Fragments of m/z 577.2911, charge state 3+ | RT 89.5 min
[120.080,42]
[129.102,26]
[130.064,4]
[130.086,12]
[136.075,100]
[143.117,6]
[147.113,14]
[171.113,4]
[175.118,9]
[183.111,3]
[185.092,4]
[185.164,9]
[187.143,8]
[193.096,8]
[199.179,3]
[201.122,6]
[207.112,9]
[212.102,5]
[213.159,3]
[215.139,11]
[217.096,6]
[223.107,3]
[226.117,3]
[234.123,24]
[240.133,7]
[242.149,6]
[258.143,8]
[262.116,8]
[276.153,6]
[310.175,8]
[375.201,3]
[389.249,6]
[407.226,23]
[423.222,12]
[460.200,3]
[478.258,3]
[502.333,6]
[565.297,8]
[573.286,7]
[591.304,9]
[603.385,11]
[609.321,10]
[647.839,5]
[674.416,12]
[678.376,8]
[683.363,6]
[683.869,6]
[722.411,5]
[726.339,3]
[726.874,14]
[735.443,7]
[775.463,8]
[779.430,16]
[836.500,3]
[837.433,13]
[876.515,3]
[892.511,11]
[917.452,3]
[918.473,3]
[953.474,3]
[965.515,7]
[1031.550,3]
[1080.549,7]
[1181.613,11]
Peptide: GGYSALTDKDLSVFEK [99%]
Elemental formula: C77H120N18O27 | Calculated mass: 1728.8570 Da | Bond coverage: 12 of 15 | Protein: D-2-hydroxyglutarate dehydrogenase, mitochondrial (MEDL_62407, A0A8S3V789) | Taxon: Mytilus edulis
Annotated peaks: 120.08 imm(F) | 129.10 y1-H2O | 130.09 y1-NH3 | 136.08 imm(Y) | 147.11 y1 | 183.11 int(LS-H2O) | 187.14 int(LT-CO) | 201.12 int(LS) | 215.14 int(LT) | 258.14 y2-H2O | 276.15 y2 | 423.22 y3 | 460.20 int(TDKD) | 591.30 y10 2+ | 609.32 y5 | 647.84 y11 2+ | 683.36 y12 2+ | 683.87 y12 2+ M+1 | 722.41 y6 | 726.87 y13 2+ | 837.43 y7 | 965.52 y8 | 1080.55 y9 | 1181.61 y10
Another precursor seems to contribute: NFLTLSAPYK, 2+, precursor 577.32. Ions: 262.12 b2 | 310.18 y2 | 375.20 b3 | 407.23 y3 | 565.30 y5 | 678.38 y6 | 779.43 y7 | 892.51 y8

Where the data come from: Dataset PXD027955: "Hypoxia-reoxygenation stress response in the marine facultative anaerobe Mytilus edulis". The sample was taken from Mytilus edulis. Conditions of this sample: material: digestive gland mitochondria; extract: phosphoprotein enrichment; treatment: normoxic control. Enzymatic digestion was performed using trypsin. Instrument used: Q Exactive.